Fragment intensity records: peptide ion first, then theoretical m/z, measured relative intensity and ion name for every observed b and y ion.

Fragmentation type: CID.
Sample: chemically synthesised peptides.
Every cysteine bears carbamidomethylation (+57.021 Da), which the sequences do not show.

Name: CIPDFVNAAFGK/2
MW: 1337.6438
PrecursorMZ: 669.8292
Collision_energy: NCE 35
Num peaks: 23
204.134 1 y2
274.122 16 b2
304.164 1 y6(2+)
351.203 2 y3
371.175 1 b3
422.240 1 y4
427.232 1 y8(2+)
486.202 2 b4
493.277 1 y5
533.272 16 y10(2+)
589.814 1 y11(2+)
607.320 3 y6
633.270 5 b5
706.388 2 y7
732.339 2 b6
846.381 1 b7
853.457 2 y8
917.419 1 b8
968.484 2 y9
988.456 2 b9
1065.536 100 y10
1135.524 1 b10
1192.546 1 b11

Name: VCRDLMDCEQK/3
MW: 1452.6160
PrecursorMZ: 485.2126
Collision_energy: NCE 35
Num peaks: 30
147.113 2 y1
208.607 1 b3(2+)
260.106 3 b2
266.121 6 b4(2+)
275.171 4 y2
282.626 2 y4(2+)
322.663 13 b5(2+)
340.139 13 y5(2+)
388.183 14 b6(2+)
404.214 5 y3
405.660 17 y6(2+)
416.207 3 b3
445.697 22 b7(2+)
462.202 5 y7(2+)
525.712 4 b8(2+)
531.234 10 b4
564.245 28 y4
590.233 11 b9(2+)
597.766 30 y9(2+)
644.318 31 b5
654.263 14 b10(2+)
677.781 85 y10(2+)
679.272 100 y5
775.359 13 b6
810.312 21 y6
890.386 3 b7
923.396 1 y7
1038.423 1 y8
1050.417 1 b8
1179.459 1 b9

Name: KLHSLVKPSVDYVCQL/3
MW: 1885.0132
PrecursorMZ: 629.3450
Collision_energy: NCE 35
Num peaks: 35
233.642 1 b4(2+)
242.186 4 b2
260.160 5 y2
290.184 1 b5(2+)
339.719 2 b6(2+)
379.245 1 b3
420.191 12 y3
452.292 1 b8(2+)
466.277 1 b4
495.808 2 b9(2+)
519.260 2 y4
545.343 5 b10(2+)
579.361 2 b5
602.856 4 b11(2+)
604.803 2 y10(2+)
654.337 1 y11(2+)
678.430 7 b6
682.323 1 y5
684.388 18 b12(2+)
710.879 1 y12(2+)
733.922 100 b13(2+)
754.395 1 y13(2+)
797.350 1 y6
806.525 2 b7
813.937 61 b14(2+)
822.924 1 y14(2+)
877.967 79 b15(2+)
896.418 1 y7
903.577 1 b8
983.450 1 y8
990.609 1 b9
1080.503 2 y9
1089.678 1 b10
1204.705 1 b11
1208.598 1 y10

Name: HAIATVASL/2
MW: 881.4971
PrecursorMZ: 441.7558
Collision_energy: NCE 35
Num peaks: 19
132.102 5 y1
197.116 1 b4(2+)
209.103 1 b2
219.134 34 y2
290.171 11 y3
297.174 1 b6(2+)
322.187 1 b3
332.692 27 b7(2+)
376.208 100 b8(2+)
389.239 3 y4
393.224 1 b4
490.287 1 y5
494.272 5 b5
561.324 1 y6
593.341 23 b6
664.378 61 b7
674.408 1 y7
745.445 1 y8
751.410 31 b8

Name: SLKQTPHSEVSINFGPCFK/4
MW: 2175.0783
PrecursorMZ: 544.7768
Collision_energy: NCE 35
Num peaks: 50
201.123 1 b2
229.142 1 b4(2+)
276.136 9 y4(2+)
294.181 4 y2
304.647 9 y5(2+)
328.192 1 b6(2+)
329.218 1 b3
378.181 15 y6(2+)
396.722 2 b7(2+)
435.202 17 y7(2+)
436.570 7 b12(3+)
440.238 1 b8(2+)
454.212 4 y3
457.277 1 b4
474.584 14 b13(3+)
491.744 6 y8(2+)
504.759 4 b9(2+)
540.261 1 y14(3+)
542.614 1 b15(3+)
551.265 43 y4
554.293 30 b10(2+)
558.325 1 b5
584.795 2 y10(2+)
597.809 46 b11(2+)
608.286 43 y5
616.630 1 y16(3+)
628.309 2 b17(3+)
649.316 1 y11(2+)
654.351 47 b12(2+)
655.377 8 b6
659.328 4 y17(3+)
677.332 2 b18(3+)
692.832 1 y12(2+)
711.373 100 b13(2+)
755.354 24 y6
784.907 9 b14(2+)
792.436 1 b7
813.418 5 b15(2+)
860.412 1 y15(2+)
861.944 1 b16(2+)
869.397 7 y7
879.468 1 b8
924.441 1 y16(2+)
941.959 1 b17(2+)
982.482 1 y8
988.488 1 y17(2+)
1015.494 1 b18(2+)
1045.030 1 y18(2+)
1107.579 1 b10
1297.625 1 y11

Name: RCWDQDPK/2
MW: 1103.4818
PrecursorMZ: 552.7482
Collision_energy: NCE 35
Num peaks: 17
244.129 42 y4(2+)
244.166 42 y2
317.139 1 b2
359.193 1 y3
373.656 1 b5(2+)
431.169 1 b6(2+)
474.698 1 y7(2+)
479.695 1 b7(2+)
487.251 9 y4
503.218 1 b3
602.278 1 y5
618.245 16 b4
746.304 1 b5
788.357 1 y6
861.331 100 b6
948.388 1 y7
958.384 1 b7

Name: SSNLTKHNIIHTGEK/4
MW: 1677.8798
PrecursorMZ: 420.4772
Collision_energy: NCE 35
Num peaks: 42
147.113 32 y1
167.092 1 y3(2+)
175.071 48 b2
217.616 11 y4(2+)
266.489 1 y7(3+)
276.155 4 y2
286.145 12 y5(2+)
289.114 9 b3
304.503 1 y8(3+)
316.174 4 b6(2+)
333.177 18 y3
342.687 21 y6(2+)
350.189 33 y9(3+)
384.704 41 b7(2+)
399.229 48 y7(2+)
402.198 39 b4
415.895 7 b11(3+)
426.570 5 y11(3+)
434.225 26 y4
441.725 9 b8(2+)
456.251 20 y8(2+)
464.265 62 y12(3+)
498.267 20 b9(2+)
511.599 84 b14(3+)
531.290 100 y14(3+)
554.809 24 b10(2+)
571.283 22 y5
588.828 4 y10(2+)
623.339 21 b11(2+)
631.341 5 b6
639.352 31 y11(2+)
684.367 20 y6
695.894 7 y12(2+)
702.373 2 b13(2+)
752.915 1 y13(2+)
766.894 1 b14(2+)
768.400 1 b7
796.431 1 y14(2+)
797.452 2 y7
911.495 1 y8
995.527 1 b9
1048.553 1 y9

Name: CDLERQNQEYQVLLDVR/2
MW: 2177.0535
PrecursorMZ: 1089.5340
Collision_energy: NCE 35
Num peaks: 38
389.149 4 b3
389.214 4 y3
502.298 2 y4
503.290 1 y8(2+)
518.192 1 b4
567.811 1 y9(2+)
587.251 1 b9(2+)
615.382 4 y5
631.841 2 y10(2+)
668.783 1 b10(2+)
674.293 3 b5
714.451 2 y6
732.812 3 b11(2+)
782.346 2 b12(2+)
802.351 2 b6
830.942 21 y13(2+)
842.509 1 y7
895.431 2 b14(2+)
895.463 2 y14(2+)
916.394 3 b7
952.005 100 y15(2+)
1002.478 2 b16(2+)
1005.573 12 y8
1009.519 3 y16(2+)
1044.453 24 b8
1134.615 1 y9
1173.495 9 b9
1262.674 3 y10
1336.559 5 b10
1376.717 4 y11
1464.617 5 b11
1504.775 4 y12
1563.686 5 b12
1660.877 1 y13
1676.770 3 b13
1789.854 3 b14
1789.919 3 y14
1904.881 82 b15

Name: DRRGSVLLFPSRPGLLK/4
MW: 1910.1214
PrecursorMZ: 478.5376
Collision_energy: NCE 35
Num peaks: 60
143.417 1 b3(3+)
147.113 9 y1
162.424 1 b4(3+)
187.144 1 y3(2+)
191.435 1 b5(3+)
214.622 3 b3(2+)
228.490 1 y6(3+)
243.133 4 b4(2+)
257.501 1 y7(3+)
260.197 5 y2
262.152 1 b7(3+)
264.181 2 y5(2+)
286.649 2 b5(2+)
289.852 1 y8(3+)
336.183 3 b6(2+)
338.875 1 y9(3+)
342.232 1 y6(2+)
348.870 1 b9(3+)
373.281 1 y3
376.569 1 y10(3+)
381.221 2 b10(3+)
385.748 2 y7(2+)
392.725 12 b7(2+)
410.231 1 b11(3+)
414.264 3 y11(3+)
428.236 1 b3
430.302 3 y4
434.274 23 y8(2+)
449.267 23 b8(2+)
462.265 29 b12(3+)
485.258 1 b4
495.305 2 y14(3+)
507.808 13 y9(2+)
513.623 37 b14(3+)
522.801 27 b9(2+)
527.355 8 y5
547.338 5 y15(3+)
551.318 100 b15(3+)
564.350 4 y10(2+)
571.327 15 b10(2+)
599.372 3 y16(3+)
614.844 4 b11(2+)
620.892 7 y11(2+)
670.427 2 y12(2+)
671.358 2 b6
683.456 1 y6
692.894 1 b12(2+)
713.943 1 y13(2+)
741.420 1 b13(2+)
742.453 1 y14(2+)
769.931 3 b14(2+)
770.488 4 y7
784.442 1 b7
826.473 15 b15(2+)
867.541 8 y8
897.526 1 b8
898.555 1 y16(2+)
1014.609 1 y9
1044.595 1 b9
1127.693 1 y10

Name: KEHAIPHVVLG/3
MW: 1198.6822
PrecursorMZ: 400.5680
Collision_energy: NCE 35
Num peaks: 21
129.576 1 b2(2+)
189.123 1 y2
233.624 1 b4(2+)
262.663 1 y5(2+)
338.692 100 b6(2+)
387.260 1 y4
456.756 38 b8(2+)
466.241 5 b4
471.780 1 y9(2+)
506.290 90 b9(2+)
524.319 1 y5
536.301 2 y10(2+)
562.832 66 b10(2+)
579.325 4 b5
621.372 23 y6
676.378 1 b6
734.456 1 y7
805.493 1 y8
813.437 1 b7
912.505 1 b8
1011.573 1 b9

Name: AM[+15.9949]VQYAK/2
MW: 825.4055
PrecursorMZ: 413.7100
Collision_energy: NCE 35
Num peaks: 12
147.113 7 y1
218.150 6 y2
219.080 31 b2
255.140 1 y4(2+)
318.148 12 b3
378.191 23 y6(2+)
446.207 6 b4
509.272 27 y4
608.340 100 y5
609.270 29 b5
680.307 11 b6
755.376 3 y6

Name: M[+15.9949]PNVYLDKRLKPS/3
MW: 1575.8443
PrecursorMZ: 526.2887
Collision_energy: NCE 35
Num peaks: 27
166.102 1 y3(2+)
203.103 7 y2
245.095 3 b2
300.695 1 y5(2+)
331.198 13 y3
359.138 2 b3
364.742 100 y6(2+)
422.256 5 y7(2+)
444.282 4 y4
458.207 5 b4
478.798 6 y8(2+)
489.242 5 b8(2+)
560.330 8 y9(2+)
567.292 3 b9(2+)
609.864 9 y10(2+)
621.270 2 b5
623.834 2 b10(2+)
666.885 10 y11(2+)
687.882 8 b11(2+)
715.412 16 y12(2+)
728.478 2 y6
734.354 1 b6
736.408 3 b12(2+)
843.505 1 y7
849.381 17 b7
956.589 5 y8
977.476 1 b8

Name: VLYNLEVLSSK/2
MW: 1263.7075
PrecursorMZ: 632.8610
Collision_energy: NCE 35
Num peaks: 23
213.160 15 b2
234.145 4 y2
267.168 1 y5(2+)
321.177 28 y3
376.223 5 b3
388.232 1 y7(2+)
434.261 16 y4
445.253 2 y8(2+)
490.266 5 b4
526.785 27 y9(2+)
533.329 12 y5
583.327 5 y10(2+)
603.350 13 b5
662.372 41 y6
732.393 5 b6
775.456 18 y7
831.461 7 b7
889.499 30 y8
944.545 15 b8
1031.577 2 b9
1052.562 100 y9
1118.609 1 b10
1165.646 3 y10